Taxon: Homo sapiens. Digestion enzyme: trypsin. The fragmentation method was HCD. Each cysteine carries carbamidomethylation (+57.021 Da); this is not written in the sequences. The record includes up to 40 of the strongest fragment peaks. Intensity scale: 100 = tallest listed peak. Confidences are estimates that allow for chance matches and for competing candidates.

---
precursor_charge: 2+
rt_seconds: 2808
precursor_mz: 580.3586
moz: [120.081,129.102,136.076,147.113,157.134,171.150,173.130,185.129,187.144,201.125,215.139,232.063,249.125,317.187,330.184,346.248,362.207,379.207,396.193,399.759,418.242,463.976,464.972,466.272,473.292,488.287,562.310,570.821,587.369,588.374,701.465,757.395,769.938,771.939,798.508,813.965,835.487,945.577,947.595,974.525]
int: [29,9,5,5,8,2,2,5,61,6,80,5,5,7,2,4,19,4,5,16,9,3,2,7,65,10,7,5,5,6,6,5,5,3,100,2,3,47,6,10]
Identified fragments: immonium F = 120.081; y1-H2O = 129.102; y1 = 147.113; a2 = 187.144; b2 = 215.139; y3 = 346.248; b3 = 362.207; y7++ = 399.759; y8++ = 473.292; y5 = 588.374; y7 = 798.508; y8 = 945.577
Plausible peptides:
1) TLFPLIEAKK, 99%
PTMs: none; Molecular formula: C56H94N12O14; Calculated monoisotopic mass: 1158.7012 Da; Error: +1.2 ppm; Share of listed intensity explained: 75%; Protein match: X-ray repair cross-complementing protein 5 (XRCC5, P13010); Observed mass: 1158.703 Da; Residues the ladder does not order: T1-L2, P4-L5, I6-E7, A8-K9